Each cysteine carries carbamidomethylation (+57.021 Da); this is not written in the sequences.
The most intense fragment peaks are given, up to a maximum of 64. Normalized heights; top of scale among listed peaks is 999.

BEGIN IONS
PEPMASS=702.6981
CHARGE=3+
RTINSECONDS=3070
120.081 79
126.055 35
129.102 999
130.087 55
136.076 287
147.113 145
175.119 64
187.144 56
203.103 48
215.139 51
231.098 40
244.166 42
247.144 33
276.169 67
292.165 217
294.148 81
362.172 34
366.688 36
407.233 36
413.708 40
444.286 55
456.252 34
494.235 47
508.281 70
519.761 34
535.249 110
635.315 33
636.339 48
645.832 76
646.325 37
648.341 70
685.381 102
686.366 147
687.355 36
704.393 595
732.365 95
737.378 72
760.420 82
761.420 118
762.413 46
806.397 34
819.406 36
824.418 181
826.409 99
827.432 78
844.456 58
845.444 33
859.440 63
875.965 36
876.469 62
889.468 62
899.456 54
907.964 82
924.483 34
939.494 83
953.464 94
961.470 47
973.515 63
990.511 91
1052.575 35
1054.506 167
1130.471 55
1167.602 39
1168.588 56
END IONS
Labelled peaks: {"y1-H2O": 129.102, "y1-NH3": 130.087, "imm Y": 136.076, "y1": 147.113, "b2": 292.165, "y2": 294.148, "int TLM[+15.9949]": 362.172, "y3": 407.233, "b7^2": 413.708, "y4": 508.281, "int PPPNE": 535.249, "y5": 636.339, "y17^3": 648.341, "y6": 737.378, "y7-CH4SO": 760.420, "y7-H2O": 806.397, "y7": 824.418, "b7": 826.409, "y15^2": 859.440, "y16-CH4SO^2": 875.965, "y16-CH4SO^2 iso1": 876.469, "y8-CH4SO": 889.468, "y16-NH3^2": 899.456, "y16^2": 907.964, "b8": 939.494, "y8": 953.464, "y9-CH4SO": 990.511, "b9": 1052.575, "y9": 1054.506, "y10": 1167.602}
Match: YKPPPNELLTESTQTLM[+15.9949]K
ID confidence: confident, 99%
Calculated mass: 2105.0715 Da | Explained intensity: 59% | Order not shown by the fragments: P4-E7

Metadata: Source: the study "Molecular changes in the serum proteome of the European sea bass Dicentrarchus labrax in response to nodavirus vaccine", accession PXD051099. The material is from Dicentrarchus labrax. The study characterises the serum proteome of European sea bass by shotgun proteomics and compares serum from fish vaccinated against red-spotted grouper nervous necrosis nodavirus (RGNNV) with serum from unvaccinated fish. Experimental condition: material: blood serum. Protein digestion was performed with trypsin. The mass spectrometer used for acquisition was Orbitrap Exploris 480.